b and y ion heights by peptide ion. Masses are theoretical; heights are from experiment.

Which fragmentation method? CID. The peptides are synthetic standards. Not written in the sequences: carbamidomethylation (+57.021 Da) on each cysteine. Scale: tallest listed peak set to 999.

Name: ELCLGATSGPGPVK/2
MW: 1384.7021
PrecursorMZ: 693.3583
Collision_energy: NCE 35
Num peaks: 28
243.134 10 b2
246.181 12 y2
321.184 1 y7(2+)
343.234 63 y3
400.255 13 y4
403.165 192 b3
407.227 54 y9(2+)
497.308 296 y5
516.249 152 b4
554.330 573 y6
572.295 582 y12(2+)
573.270 92 b5
628.837 43 y13(2+)
641.362 469 y7
644.307 250 b6
742.409 771 y8
745.355 123 b7
813.446 300 y9
832.387 184 b8
870.468 999 y10
889.408 84 b9
983.552 385 y11
986.461 5 b10
1043.483 31 b11
1140.535 4 b12
1143.583 76 y12
1239.604 128 b13
1256.667 2 y13

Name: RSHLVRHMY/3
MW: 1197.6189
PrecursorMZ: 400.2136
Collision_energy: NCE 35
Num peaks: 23
182.081 135 y1
191.103 40 b3(2+)
225.594 2 y3(2+)
244.140 6 b2
247.645 56 b4(2+)
297.180 21 b5(2+)
303.644 13 y4(2+)
313.122 167 y2
353.179 67 y5(2+)
375.230 125 b6(2+)
381.199 186 b3
409.721 94 y6(2+)
443.760 999 b7(2+)
450.181 26 y3
494.283 65 b4
509.280 467 b8(2+)
521.766 24 y8(2+)
593.352 14 b5
606.282 54 y4
705.350 114 y5
749.453 20 b6
818.434 27 y6
955.493 6 y7

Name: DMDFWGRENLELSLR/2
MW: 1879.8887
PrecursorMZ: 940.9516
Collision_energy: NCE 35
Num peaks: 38
288.203 3 y2
362.102 18 b3
375.235 14 y3
454.690 2 b7(2+)
487.269 2 y8(2+)
488.319 111 y4
509.170 7 b4
519.211 2 b8(2+)
565.320 9 y9(2+)
576.232 3 b9(2+)
593.831 12 y10(2+)
617.362 23 y5
632.774 4 b10(2+)
686.870 23 y11(2+)
695.249 11 b5
697.296 6 b11(2+)
730.446 24 y6
752.271 31 b6
753.838 6 b12(2+)
760.404 999 y12(2+)
797.354 8 b13(2+)
817.918 48 y13(2+)
844.489 65 y7
883.438 868 y14(2+)
908.372 35 b7
973.531 50 y8
1037.415 24 b8
1129.632 2 y9
1151.458 21 b9
1186.654 3 y10
1264.542 17 b10
1372.733 1 y11
1393.584 90 b11
1506.668 24 b12
1519.802 1 y12
1593.700 12 b13
1634.828 1 y13
1706.784 24 b14

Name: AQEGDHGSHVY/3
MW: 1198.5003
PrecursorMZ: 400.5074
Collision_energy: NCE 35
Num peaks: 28
182.081 47 y1
200.103 142 b2
209.608 1 y3(2+)
253.124 1 y4(2+)
281.150 41 y2
319.630 39 b6(2+)
329.146 21 b3
348.141 1 b7(2+)
350.164 20 y6(2+)
386.167 7 b4
391.657 9 b8(2+)
407.678 3 y7(2+)
418.208 3 y3
436.188 93 y8(2+)
460.186 88 b9(2+)
500.710 999 y9(2+)
501.194 999 b5
505.241 3 y4
509.720 70 b10(2+)
562.262 19 y5
564.739 58 y10(2+)
638.253 1 b6
695.274 1 b7
699.321 2 y6
782.306 1 b8
814.348 1 y7
871.369 1 y8
919.365 2 b9

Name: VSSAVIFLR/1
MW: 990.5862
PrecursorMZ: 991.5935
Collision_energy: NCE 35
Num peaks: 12
288.203 136 y2
345.177 975 b4
435.271 415 y3
444.245 885 b5
548.355 521 y4
557.329 629 b6
647.424 363 y5
704.398 787 b7
718.461 999 y6
805.493 664 y7
817.482 319 b8
892.525 208 y8

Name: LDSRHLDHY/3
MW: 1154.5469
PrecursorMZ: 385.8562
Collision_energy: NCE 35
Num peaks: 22
160.074 1 y2(2+)
182.081 110 y1
229.118 115 b2
236.629 10 b4(2+)
274.129 18 y4(2+)
305.159 75 b5(2+)
316.150 17 b3
319.140 59 y2
342.659 25 y5(2+)
361.701 23 b6(2+)
419.214 36 b7(2+)
420.709 8 y6(2+)
434.167 43 y3
464.225 908 y7(2+)
472.251 9 b4
521.739 999 y8(2+)
547.251 50 y4
609.310 59 b5
684.310 7 y5
722.394 7 b6
837.421 26 b7
840.411 1 y6

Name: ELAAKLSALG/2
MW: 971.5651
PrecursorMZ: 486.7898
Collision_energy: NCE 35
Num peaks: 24
189.123 403 y2
243.134 247 b2
257.155 2 b5(2+)
260.160 236 y3
313.697 7 b6(2+)
314.171 98 b3
330.208 7 y7(2+)
347.193 177 y4
357.213 22 b7(2+)
365.727 321 y8(2+)
385.208 123 b4
392.732 34 b8(2+)
422.269 24 y9(2+)
449.274 426 b9(2+)
460.277 318 y5
513.303 170 b5
588.372 999 y6
626.387 36 b6
659.409 390 y7
713.419 74 b7
730.446 803 y8
784.456 163 b8
843.530 5 y9
897.540 4 b9

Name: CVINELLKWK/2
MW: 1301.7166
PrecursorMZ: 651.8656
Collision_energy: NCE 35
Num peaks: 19
260.106 414 b2
333.192 431 y2
344.231 55 y5(2+)
373.190 199 b3
461.287 420 y3
487.233 189 b4
522.316 470 y8(2+)
574.371 512 y4
578.813 510 b9(2+)
616.276 629 b5
687.455 280 y5
729.360 266 b6
816.498 285 y6
842.444 198 b7
930.541 571 y7
970.539 121 b8
1043.625 999 y8
1142.693 11 y9
1156.618 350 b9

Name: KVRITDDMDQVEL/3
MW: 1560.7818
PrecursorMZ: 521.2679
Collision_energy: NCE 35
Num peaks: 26
192.640 1 b3(2+)
228.171 4 b2
249.182 1 b4(2+)
261.145 27 y2
357.219 7 b6(2+)
360.213 5 y3
384.272 2 b3
414.732 2 b7(2+)
480.253 7 b8(2+)
488.271 7 y4
497.356 2 b4
537.766 4 b9(2+)
598.404 2 b5
601.795 51 b10(2+)
651.330 250 b11(2+)
667.816 14 y11(2+)
713.430 5 b6
715.851 999 b12(2+)
717.351 143 y12(2+)
734.339 1 y6
828.457 2 b7
849.366 1 y7
959.498 1 b8
964.393 1 y8
1074.525 1 b9
1301.652 1 b11

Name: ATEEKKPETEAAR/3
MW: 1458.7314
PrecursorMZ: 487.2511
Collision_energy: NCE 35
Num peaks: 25
173.092 301 b2
175.119 196 y1
274.145 106 y5(2+)
280.140 33 b5(2+)
302.135 106 b3
317.193 276 y3
387.193 446 y7(2+)
392.714 345 b7(2+)
431.177 196 b4
446.236 380 y4
451.241 733 y8(2+)
457.235 635 b8(2+)
507.759 206 b9(2+)
515.288 999 y9(2+)
547.283 780 y5
559.272 75 b5
572.280 94 b10(2+)
579.809 959 y10(2+)
607.799 478 b11(2+)
643.317 302 b12(2+)
676.326 141 y6
687.367 99 b6
694.854 277 y12(2+)
773.379 212 y7
901.474 220 y8